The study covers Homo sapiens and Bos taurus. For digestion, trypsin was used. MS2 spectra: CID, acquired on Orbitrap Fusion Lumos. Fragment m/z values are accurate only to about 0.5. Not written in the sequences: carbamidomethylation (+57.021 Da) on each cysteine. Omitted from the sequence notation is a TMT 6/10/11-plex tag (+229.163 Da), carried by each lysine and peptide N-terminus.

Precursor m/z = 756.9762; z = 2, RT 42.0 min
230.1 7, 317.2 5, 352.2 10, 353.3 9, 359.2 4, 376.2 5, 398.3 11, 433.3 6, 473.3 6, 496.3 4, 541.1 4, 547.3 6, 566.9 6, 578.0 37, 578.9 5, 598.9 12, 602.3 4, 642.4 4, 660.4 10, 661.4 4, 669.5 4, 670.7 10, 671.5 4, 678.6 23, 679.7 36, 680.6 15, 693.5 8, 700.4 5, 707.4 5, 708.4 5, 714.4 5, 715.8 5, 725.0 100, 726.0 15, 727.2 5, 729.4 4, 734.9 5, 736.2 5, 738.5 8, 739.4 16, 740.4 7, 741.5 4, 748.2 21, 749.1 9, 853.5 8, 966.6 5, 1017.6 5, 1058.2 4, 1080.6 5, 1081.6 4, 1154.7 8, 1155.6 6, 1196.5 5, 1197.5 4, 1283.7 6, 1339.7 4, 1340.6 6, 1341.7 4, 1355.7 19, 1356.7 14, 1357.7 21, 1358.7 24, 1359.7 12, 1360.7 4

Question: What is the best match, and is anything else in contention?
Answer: EHKLNGK [secure]

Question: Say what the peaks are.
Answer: 376.2 (y1+), 433.3 (y2+), 496.3 (b2+), 547.3 (y3+), 578.0 (y6++), 642.4 (y4-H2O+), 660.4 (y4+), 661.4 (y4+ 13C), 748.2 (precursor-H2O++), 853.5 (b3+), 966.6 (b4+), 1017.6 (y5+), 1080.6 (b5+), 1081.6 (b5+ 13C), 1154.7 (y6+), 1155.6 (y6+ 13C)

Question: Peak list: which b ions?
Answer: b2, b3, b4 and b5.

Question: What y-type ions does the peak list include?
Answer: y1, y2, y3, y4, y5 and y6.

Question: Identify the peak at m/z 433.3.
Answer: That peak, m/z 433.3, is y2+: the last 2 residues (GK), charge 1+.

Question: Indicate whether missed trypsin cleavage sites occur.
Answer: 1 found, after K3.